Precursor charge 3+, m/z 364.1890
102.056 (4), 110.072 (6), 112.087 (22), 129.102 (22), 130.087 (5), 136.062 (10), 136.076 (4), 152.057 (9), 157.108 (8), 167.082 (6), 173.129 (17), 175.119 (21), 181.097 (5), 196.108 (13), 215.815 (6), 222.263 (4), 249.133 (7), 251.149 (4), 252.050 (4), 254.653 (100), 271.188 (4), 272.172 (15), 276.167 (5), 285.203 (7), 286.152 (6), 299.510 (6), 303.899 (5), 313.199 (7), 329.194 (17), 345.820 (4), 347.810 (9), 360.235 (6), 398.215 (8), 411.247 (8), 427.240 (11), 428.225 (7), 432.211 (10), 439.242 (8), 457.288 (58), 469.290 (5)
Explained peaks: no assignments
Putative peptide: unassigned
Precursor neutral mass: 1089.545 Da

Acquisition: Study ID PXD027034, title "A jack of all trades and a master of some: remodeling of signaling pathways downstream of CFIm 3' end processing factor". Taxonomy: Homo sapiens. Recorded for this sample: material: cultured cells (cell line). Data acquired on Q Exactive HF.